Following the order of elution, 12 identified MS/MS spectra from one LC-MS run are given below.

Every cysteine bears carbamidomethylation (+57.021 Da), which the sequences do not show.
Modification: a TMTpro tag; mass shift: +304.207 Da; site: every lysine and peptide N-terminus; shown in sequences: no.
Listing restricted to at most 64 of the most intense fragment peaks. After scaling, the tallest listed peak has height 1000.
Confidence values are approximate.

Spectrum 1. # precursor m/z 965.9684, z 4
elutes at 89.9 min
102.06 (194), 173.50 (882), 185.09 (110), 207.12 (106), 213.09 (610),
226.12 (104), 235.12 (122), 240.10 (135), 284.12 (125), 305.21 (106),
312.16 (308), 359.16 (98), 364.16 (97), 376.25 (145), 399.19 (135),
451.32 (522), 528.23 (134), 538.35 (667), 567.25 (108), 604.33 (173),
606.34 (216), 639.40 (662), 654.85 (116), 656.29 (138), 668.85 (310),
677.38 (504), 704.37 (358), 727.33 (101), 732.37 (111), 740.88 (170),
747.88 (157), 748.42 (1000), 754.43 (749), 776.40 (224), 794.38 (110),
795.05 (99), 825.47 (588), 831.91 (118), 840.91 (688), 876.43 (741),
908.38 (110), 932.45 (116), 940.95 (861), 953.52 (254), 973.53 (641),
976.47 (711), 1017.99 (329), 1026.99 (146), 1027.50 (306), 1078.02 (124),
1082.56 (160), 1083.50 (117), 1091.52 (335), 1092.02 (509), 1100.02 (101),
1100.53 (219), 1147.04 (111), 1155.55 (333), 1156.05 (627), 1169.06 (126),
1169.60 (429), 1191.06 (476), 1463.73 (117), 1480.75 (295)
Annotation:
102.06 immonium E
185.09 internal PD-CO
207.12 internal PH-CO
213.09 internal PD
226.12 internal PQ
235.12 internal PH
284.12 internal APD
305.21 cleaved tag
312.16 internal PDV
359.16 internal TEQ
364.16 internal PHE
376.25 b1
399.19 internal PDVS
451.32 y1
528.23 internal PDVSE
538.35 y2
604.33 b9^2+
606.34 b3
639.40 y3
656.29 internal PDVSEQ
668.85 b10^2+
677.38 b4
704.37 b11^2+
732.37 y11-NH3^2+
740.88 y11^2+
747.88 b12^2+
748.42 b5
754.43 y4
776.40 b13^2+
825.47 y5
831.91 b14-H2O^2+
840.91 b14^2+
876.43 b15^2+
940.95 b16^2+
953.52 y6
973.53 b7
976.47 b17^2+
1017.99 b18-H2O^2+
1026.99 b18^2+
1027.50 b18^2+ iso1
1091.52 b19^2+
1092.02 b19^2+ iso1
1147.04 b20-NH3^2+
1155.55 b20^2+
1156.05 b20^2+ iso1
1169.60 y8
1191.06 b21^2+
1463.73 y11-NH3
1480.75 y11
Candidates, best first:
1. ATEAAPQPHEASGEAEATEQAPDVSEQADTSK, 0.99
Monoisotopic mass: 3859.8481 Da
Matched intensity: 87%

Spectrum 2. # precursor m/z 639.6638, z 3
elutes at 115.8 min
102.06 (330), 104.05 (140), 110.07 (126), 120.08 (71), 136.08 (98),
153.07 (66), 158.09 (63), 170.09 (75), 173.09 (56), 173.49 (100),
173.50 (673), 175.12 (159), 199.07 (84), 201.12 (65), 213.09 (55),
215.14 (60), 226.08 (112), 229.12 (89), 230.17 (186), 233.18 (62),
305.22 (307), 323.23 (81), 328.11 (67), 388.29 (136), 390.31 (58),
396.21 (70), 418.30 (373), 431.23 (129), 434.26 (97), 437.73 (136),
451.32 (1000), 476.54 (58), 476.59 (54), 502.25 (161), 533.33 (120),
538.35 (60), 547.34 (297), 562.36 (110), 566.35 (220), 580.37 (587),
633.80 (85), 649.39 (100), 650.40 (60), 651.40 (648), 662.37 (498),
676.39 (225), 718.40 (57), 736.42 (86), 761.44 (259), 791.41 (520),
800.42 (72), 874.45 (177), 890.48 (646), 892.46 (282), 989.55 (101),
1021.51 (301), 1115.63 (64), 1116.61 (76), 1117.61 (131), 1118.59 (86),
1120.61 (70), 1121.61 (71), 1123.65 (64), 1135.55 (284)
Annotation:
102.06 immonium E
104.05 immonium M
305.22 cleaved tag
390.31 a1
418.30 b1
451.32 y1
547.34 b2
562.36 y2-H2O
580.37 y2
651.40 y3
676.39 b3
791.41 b4
874.45 b5-H2O
892.46 b5
1021.51 b6
1135.55 b7
Candidates, best first:
1. IEEDTENMAEK, 0.99
Monoisotopic mass: 1915.9694 Da
Matched intensity: 48%

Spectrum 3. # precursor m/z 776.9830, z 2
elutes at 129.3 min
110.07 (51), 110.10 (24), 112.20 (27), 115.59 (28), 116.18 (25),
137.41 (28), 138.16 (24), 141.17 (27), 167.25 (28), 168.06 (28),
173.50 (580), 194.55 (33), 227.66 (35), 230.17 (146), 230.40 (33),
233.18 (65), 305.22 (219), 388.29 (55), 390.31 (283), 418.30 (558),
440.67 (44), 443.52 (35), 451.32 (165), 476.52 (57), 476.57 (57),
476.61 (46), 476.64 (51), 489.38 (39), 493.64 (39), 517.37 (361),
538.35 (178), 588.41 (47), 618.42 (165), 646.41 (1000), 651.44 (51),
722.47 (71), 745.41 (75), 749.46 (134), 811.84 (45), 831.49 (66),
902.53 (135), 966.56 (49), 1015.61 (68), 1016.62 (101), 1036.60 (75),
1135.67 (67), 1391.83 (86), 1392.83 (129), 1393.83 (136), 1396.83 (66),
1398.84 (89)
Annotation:
305.22 cleaved tag
390.31 a1
418.30 b1
451.32 y1
489.38 a2
517.37 b2
538.35 y2
588.41 b3
651.44 y3
722.47 y4
831.49 b5
902.53 b6
1015.61 b7
1036.60 y7
1135.67 y8
Candidates, best first:
1. IVANEAISK, 0.99
Monoisotopic mass: 1551.9481 Da
Matched intensity: 40%

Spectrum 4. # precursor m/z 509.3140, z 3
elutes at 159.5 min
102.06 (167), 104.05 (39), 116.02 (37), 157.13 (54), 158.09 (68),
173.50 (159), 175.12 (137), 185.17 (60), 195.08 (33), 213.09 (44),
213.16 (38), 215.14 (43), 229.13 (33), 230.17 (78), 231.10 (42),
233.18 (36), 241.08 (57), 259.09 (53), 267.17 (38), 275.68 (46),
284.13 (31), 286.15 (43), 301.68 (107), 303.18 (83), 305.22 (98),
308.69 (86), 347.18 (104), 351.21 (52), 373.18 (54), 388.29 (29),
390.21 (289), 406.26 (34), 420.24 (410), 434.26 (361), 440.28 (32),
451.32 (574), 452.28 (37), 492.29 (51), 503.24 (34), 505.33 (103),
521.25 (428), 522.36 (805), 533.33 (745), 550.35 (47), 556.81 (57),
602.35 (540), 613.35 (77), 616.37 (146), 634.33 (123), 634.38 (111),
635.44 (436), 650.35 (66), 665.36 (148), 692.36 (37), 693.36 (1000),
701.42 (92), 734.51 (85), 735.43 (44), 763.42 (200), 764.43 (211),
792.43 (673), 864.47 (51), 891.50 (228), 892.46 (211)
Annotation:
102.06 immonium E
185.17 internal VL-CO
213.16 internal VL
305.22 cleaved tag
406.26 a1
434.26 b1
451.32 y1
505.33 a2
522.36 y2
533.33 b2
635.44 y3
665.36 a3
693.36 b3
734.51 y4
764.43 a4
792.43 b4
891.50 b5
Candidates, best first:
1. EVCVVLAK, 0.99
Monoisotopic mass: 1524.9195 Da
Matched intensity: 55%

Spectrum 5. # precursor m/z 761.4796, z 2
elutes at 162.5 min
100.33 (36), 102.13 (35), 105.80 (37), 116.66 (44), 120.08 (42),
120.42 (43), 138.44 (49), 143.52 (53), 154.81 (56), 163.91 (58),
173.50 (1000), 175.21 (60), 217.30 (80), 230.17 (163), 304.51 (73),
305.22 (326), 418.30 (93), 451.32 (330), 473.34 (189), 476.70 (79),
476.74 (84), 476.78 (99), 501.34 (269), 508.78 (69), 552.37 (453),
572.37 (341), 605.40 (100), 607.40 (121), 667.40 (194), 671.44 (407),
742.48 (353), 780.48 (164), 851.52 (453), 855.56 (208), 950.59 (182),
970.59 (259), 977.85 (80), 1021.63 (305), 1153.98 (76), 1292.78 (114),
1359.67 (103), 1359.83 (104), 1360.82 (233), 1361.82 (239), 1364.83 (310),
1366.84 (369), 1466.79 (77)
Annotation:
305.22 cleaved tag
451.32 y1
473.34 a2
501.34 b2
552.37 y2
572.37 b3
667.40 y3
671.44 b4
742.48 b5
780.48 y4
851.52 y5
855.56 b6
950.59 y6
970.59 b7
1021.63 y7
Candidates, best first:
1. PVAVALDTK, 0.90
Monoisotopic mass: 1520.9423 Da
Matched intensity: 51%

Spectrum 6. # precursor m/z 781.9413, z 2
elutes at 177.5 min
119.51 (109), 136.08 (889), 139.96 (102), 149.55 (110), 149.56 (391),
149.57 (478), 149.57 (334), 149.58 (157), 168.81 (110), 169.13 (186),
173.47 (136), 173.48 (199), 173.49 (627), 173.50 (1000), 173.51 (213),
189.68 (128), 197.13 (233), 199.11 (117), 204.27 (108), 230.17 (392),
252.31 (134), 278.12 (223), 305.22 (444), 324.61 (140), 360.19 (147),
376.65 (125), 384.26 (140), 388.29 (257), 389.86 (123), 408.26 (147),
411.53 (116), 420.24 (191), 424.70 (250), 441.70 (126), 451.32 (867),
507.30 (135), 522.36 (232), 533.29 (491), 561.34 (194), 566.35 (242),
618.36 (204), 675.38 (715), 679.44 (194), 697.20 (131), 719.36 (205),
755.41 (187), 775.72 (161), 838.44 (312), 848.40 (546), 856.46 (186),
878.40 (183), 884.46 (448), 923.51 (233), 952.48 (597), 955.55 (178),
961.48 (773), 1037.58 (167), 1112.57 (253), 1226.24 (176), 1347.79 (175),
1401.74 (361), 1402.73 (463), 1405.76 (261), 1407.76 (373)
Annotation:
305.22 cleaved tag
408.26 a1
451.32 y1
507.30 b2
566.35 y2
679.44 y3
755.41 b4
856.46 a5
884.46 b5
955.55 y5
1112.57 b7
Candidates, best first:
1. MATFEIDK, 0.90
Monoisotopic mass: 1561.8671 Da
Matched intensity: 18%

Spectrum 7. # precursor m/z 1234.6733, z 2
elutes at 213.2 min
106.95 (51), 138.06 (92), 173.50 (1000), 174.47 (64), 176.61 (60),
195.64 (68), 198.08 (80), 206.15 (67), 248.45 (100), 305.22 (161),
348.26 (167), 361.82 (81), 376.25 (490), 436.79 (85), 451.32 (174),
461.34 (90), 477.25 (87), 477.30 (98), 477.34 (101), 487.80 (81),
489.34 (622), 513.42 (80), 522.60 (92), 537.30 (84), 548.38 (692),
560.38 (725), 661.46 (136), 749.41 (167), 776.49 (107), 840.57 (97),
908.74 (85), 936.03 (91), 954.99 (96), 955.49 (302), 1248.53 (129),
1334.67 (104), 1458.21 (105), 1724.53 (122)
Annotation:
305.22 cleaved tag
348.26 a1
376.25 b1
451.32 y1
461.34 a2
489.34 b2
548.38 y2
560.38 b3
661.46 y3
776.49 y4
954.99 y14^2+
1334.67 y9-NH3
Candidates, best first:
1. AIAPPYSLCQTGEDLPK, 0.90
Monoisotopic mass: 2467.3278 Da
Matched intensity: 51%

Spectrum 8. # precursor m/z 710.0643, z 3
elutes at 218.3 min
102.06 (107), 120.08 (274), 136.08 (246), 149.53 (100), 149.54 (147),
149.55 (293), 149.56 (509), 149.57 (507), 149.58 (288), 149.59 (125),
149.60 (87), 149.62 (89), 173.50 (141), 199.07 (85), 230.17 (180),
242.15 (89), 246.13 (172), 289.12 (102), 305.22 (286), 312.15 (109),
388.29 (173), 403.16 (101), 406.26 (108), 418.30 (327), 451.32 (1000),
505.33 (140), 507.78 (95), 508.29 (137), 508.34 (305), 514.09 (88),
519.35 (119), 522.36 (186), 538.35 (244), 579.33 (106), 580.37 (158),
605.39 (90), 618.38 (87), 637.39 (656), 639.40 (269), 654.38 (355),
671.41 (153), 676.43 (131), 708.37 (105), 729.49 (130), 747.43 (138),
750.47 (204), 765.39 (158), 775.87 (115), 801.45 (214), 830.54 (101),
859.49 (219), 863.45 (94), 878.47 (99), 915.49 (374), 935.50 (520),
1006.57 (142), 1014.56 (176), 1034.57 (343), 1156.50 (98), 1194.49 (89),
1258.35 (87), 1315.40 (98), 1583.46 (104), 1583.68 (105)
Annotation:
120.08 immonium F
305.22 cleaved tag
406.26 b1
451.32 y1
538.35 y2
639.40 y3
654.38 b3
801.45 b4
915.49 b5
1014.56 b6
Candidates, best first:
1. TTFFNVSSSTLTSK, 0.99
Monoisotopic mass: 2127.1709 Da
Matched intensity: 26%

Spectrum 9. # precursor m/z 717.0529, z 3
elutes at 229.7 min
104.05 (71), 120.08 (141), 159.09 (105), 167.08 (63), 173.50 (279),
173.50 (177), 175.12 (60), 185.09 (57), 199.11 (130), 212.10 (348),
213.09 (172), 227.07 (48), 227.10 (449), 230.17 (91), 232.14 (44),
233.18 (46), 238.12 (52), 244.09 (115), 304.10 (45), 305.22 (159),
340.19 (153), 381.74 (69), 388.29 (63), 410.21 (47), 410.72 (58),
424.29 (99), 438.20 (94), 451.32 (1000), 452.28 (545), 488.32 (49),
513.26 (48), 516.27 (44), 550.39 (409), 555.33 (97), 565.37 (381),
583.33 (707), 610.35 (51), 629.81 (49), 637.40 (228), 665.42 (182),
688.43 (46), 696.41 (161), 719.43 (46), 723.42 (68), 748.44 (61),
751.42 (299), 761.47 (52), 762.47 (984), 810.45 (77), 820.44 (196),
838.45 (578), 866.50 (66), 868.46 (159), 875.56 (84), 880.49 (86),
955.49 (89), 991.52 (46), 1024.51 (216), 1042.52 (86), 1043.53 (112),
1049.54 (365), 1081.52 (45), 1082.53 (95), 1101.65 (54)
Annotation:
104.05 immonium M
120.08 immonium F
159.09 immonium W
304.10 internal MGD
305.22 cleaved tag
424.29 a1
451.32 y1
452.28 b1
565.37 b2
637.40 y2
696.41 b3
748.44 y3-NH3
868.46 b5
880.49 y4
955.49 b6
991.52 y5-NH3
1024.51 b7-H2O
1042.52 b7
1043.53 b7 iso1
Candidates, best first:
1. FIMGDSSVQDQWK, 0.90
Monoisotopic mass: 2148.1171 Da
Matched intensity: 34%

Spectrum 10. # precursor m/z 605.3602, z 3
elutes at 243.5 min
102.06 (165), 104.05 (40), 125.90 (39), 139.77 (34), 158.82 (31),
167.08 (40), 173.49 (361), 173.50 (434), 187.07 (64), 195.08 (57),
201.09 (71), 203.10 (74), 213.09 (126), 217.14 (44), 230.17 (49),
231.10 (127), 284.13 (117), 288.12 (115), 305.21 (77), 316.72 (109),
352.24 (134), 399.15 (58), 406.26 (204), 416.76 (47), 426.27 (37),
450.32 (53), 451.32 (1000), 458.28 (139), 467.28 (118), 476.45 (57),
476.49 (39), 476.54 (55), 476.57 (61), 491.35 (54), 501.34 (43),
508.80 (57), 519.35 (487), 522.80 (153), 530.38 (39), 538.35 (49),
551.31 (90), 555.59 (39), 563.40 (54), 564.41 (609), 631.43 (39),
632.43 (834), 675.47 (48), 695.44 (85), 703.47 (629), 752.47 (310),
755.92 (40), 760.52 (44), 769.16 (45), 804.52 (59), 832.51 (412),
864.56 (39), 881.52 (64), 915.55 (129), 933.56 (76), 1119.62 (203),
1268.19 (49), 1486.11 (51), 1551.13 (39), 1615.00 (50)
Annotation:
102.06 immonium E
104.05 immonium M
187.07 internal EG
201.09 internal AE
203.10 internal ET-CO
213.09 internal ET-H2O
231.10 internal ET
288.12 internal TEG
305.21 cleaved tag
406.26 b1
451.32 y1
491.35 a2
501.34 b2-H2O
519.35 b2
564.41 y2
632.43 b3
675.47 a4
695.44 y3
703.47 b4
752.47 y4
804.52 a5
832.51 b5
881.52 y5
915.55 b6-H2O
933.56 b6
1119.62 b8
Candidates, best first:
1. TILAETEGMLK, 0.99
Monoisotopic mass: 1813.0516 Da
Matched intensity: 67%

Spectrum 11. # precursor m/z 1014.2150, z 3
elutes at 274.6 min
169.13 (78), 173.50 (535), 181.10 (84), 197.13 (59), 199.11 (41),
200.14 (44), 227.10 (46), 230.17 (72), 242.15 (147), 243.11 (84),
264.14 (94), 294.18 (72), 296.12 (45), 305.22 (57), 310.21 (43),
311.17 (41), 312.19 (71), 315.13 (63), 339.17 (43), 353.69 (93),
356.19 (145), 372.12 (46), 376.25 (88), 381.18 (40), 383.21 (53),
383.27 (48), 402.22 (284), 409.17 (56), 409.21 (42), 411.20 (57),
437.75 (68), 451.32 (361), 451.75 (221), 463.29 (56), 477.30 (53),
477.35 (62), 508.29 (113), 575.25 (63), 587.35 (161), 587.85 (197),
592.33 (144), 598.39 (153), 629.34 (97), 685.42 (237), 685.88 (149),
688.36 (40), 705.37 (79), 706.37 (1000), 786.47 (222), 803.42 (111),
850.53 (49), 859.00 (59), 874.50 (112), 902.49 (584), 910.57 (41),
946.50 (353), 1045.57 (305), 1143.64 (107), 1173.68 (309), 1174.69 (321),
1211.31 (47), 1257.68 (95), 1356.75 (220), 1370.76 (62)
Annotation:
169.13 internal PV-CO
181.10 internal PT-H2O
197.13 internal PV
199.11 internal PT
242.15 internal LQ
243.11 internal QN
294.18 internal PTI-H2O
305.22 cleaved tag
310.21 internal PVL
311.17 internal NPV
312.19 internal PTI
315.13 internal QAD
356.19 internal LQN
376.25 b1
451.32 y1
463.29 b2
592.33 b3
598.39 y2
685.42 y3
688.36 b4-H2O
706.37 b4
786.47 y4
803.42 b5
874.50 a6
902.49 b6
946.50 y5
1045.57 y6
1143.64 b8
1257.68 b9
1356.75 y9
1370.76 b10
Candidates, best first:
1. ASENPVLQNIQADPTIVCTSFK, 0.99
Monoisotopic mass: 3039.6196 Da
Matched intensity: 59%

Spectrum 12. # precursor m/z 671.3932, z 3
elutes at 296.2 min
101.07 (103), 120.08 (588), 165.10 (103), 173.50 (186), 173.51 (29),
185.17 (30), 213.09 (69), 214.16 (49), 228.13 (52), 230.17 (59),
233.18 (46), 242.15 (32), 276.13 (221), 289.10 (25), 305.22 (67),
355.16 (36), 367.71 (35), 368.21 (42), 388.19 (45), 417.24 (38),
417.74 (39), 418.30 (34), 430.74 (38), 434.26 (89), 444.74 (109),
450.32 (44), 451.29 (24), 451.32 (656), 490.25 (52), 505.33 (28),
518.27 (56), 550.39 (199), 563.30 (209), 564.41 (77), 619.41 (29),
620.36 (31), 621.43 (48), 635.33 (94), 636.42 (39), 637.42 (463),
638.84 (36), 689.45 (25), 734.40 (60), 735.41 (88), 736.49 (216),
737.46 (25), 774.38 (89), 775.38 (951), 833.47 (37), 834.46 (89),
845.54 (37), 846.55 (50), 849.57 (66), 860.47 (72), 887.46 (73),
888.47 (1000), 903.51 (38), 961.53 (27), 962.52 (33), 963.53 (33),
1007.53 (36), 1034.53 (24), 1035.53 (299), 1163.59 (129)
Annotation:
101.07 immonium Q
120.08 immonium F
213.09 internal PD
214.16 internal QL-CO
242.15 internal QL
276.13 internal FQ
305.22 cleaved tag
434.26 b1
451.32 y1
550.39 y2
563.30 b2
619.41 y3-H2O
637.42 y3
736.49 y4
775.38 b4
849.57 y5
860.47 a5
888.47 b5
1035.53 b6
1163.59 b7
Candidates, best first:
1. EEPDIFQLVSVK, 0.99
Monoisotopic mass: 2011.1487 Da
Matched intensity: 71%

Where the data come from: Species: Mus musculus. Digestion was done with trypsin. Mass spectrometer Orbitrap Fusion, fragmentation HCD.